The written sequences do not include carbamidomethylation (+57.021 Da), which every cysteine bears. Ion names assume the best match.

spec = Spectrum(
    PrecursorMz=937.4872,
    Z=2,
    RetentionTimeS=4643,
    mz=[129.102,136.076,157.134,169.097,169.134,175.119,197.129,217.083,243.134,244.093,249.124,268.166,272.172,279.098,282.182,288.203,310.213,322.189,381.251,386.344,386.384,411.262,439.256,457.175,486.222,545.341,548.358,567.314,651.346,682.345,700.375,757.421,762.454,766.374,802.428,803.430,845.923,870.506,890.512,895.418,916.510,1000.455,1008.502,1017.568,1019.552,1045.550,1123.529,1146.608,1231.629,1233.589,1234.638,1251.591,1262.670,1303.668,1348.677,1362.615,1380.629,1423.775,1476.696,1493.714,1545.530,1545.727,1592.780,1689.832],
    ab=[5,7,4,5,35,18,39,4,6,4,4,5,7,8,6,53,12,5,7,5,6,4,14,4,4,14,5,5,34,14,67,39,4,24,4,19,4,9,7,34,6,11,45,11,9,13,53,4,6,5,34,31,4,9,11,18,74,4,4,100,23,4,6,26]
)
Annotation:
175.119 y1 +R
288.203 y2 +L
651.346 y5 +FTD
766.374 y6 +D
895.418 y7 +E
1008.502 y8 +I
1123.529 y9 +D
1251.591 y10 +Q
1380.629 y11 +E
1493.714 y12 +L
1592.780 y13 +V
1689.832 y14 +P
282.182 b3 +IAP
381.251 b4 +V
1362.615 y11-H2O
1476.696 y12-NH3
157.134 a2
169.097 AP internal
169.134 PV-CO internal
197.129 PV internal
217.083 TD internal
243.134 LE internal
244.093 QD internal
249.124 FT internal
268.166 APV internal
310.213 PVL internal
439.256 PVLE internal
486.222 LEQD internal
567.314 PVLEQ internal
682.345 PVLEQD internal
Likeliest peptide: IAPVLEQDIEDFTDLR [99%]
Mods: none
Formula: C83H132N20O29
Calculated mass: 1872.9469 Da
Intensity explained: 65%
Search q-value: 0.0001
Source protein: HD domain-containing protein (FUT82_11320, A0A0B7GQB0)
Position in protein: 162-177
Observed mass: 1872.960 Da
Residues whose order the peaks leave open: I1-A2, F12-D14
Apparently also in the isolation window: YDVFSDEFIPDALSVR (2+), giving b2 279.098, y5 545.341, y7 757.421, y8 870.506, y9 1017.568, y12 1348.677

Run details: Experimental condition: organism: Treponema phagedenis; material: cell pellet. Cleaved with trypsin. Data acquired on Q Exactive.